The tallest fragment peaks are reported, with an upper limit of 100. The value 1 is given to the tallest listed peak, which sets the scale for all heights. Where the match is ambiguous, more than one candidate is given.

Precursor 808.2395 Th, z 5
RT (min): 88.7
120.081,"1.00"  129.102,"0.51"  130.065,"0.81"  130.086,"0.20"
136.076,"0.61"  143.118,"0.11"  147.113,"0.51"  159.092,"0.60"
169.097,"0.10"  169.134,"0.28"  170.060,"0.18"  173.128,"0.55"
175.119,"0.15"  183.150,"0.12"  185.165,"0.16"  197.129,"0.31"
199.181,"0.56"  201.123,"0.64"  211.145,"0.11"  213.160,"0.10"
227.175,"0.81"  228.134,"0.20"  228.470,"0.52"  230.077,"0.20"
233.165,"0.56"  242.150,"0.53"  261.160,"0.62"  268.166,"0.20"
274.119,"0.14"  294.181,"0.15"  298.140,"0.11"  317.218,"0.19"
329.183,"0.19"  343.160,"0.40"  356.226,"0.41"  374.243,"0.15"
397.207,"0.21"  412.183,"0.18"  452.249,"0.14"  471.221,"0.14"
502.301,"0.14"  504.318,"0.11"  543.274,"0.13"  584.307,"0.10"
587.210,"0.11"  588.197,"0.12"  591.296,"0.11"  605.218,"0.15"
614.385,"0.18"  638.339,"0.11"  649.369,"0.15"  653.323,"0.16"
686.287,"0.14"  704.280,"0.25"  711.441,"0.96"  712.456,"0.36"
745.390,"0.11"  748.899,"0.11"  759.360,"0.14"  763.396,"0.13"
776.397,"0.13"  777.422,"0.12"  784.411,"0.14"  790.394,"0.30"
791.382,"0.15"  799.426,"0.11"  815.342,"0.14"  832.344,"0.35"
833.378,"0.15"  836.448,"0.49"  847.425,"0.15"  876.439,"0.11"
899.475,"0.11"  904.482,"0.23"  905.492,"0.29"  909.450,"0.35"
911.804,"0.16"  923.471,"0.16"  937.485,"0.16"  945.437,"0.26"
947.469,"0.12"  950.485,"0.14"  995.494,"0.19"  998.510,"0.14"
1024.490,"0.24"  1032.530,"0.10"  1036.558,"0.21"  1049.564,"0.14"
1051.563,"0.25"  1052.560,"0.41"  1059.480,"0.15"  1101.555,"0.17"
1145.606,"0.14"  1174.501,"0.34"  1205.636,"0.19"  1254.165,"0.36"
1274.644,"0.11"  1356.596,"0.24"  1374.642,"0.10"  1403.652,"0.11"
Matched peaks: 147.11 -> y1 +K, 614.39 -> y5, 711.44 -> y6 +P, 356.23 -> y6++, 1145.61 -> y10, 1274.64 -> y11 +E, 1205.64 -> y21++, 1254.17 -> y22++ +P, 836.45 -> y22+++, 227.18 -> b2 +LL, 129.10 -> y1-H2O, 130.09 -> y1-NH3, 199.18 -> a2, 268.17 -> int(PVA), 294.18 -> int(VPP), 397.21 -> int(PVAE), 452.25 -> int(PPEK), 120.08 -> immonium F, 136.08 -> immonium Y
Candidate: LLLPVAEYFSGVQLPPHLSPFVTEKEGDYVPPEKLK
Confidence: low, 60%
Measured neutral mass: 4036.161 Da

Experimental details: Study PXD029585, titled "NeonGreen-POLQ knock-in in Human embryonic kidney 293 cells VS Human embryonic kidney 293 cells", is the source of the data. The biological material was derived from Homo sapiens. Sample details: strain: HEK-293T; material: nuclear extract; extract: mNeonGreen-Trap immunoprecipitation. For digestion, trypsin was used. Setup: Orbitrap Exploris 480, HCD.